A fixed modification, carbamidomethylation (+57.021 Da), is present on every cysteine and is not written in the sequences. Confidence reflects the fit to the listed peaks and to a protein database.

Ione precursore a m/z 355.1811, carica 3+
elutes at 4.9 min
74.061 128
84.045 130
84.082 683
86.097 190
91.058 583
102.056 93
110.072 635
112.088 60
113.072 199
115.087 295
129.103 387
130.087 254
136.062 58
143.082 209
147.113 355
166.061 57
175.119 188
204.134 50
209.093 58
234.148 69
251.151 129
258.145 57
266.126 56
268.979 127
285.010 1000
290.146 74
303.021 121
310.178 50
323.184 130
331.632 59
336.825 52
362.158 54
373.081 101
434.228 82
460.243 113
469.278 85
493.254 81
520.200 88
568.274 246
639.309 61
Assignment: HQNIHTGEK [almost certain]
Modified residues: none
Elemental formula: C44H70N16O15
Precursor error: +0.8 ppm
Intensity explained: 43%
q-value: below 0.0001
Residues whose order the peaks leave open: H1-Q2, N3-I4, T6-E8
Marked peaks:
m/z 84.082: imm(K-17)
m/z 110.072: imm(H)
m/z 129.103: y1-18
m/z 147.113: y1
m/z 130.087: y1-17
m/z 86.097: imm(L/I)
m/z 84.045: imm(E-18)
m/z 74.061: y1^2
m/z 102.056: imm(E)
m/z 434.228: y4
m/z 493.254: b4
m/z 258.145: y2-18
m/z 266.126: b2
m/z 362.158: b3-18

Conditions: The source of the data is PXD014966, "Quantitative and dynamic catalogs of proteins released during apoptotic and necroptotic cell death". The specimen is from Homo sapiens. Recorded for this sample: treatment: vehicle (DMSO); time: 7 h; method: label-free. Digestion of the proteins employed trypsin. Frag. method: HCD.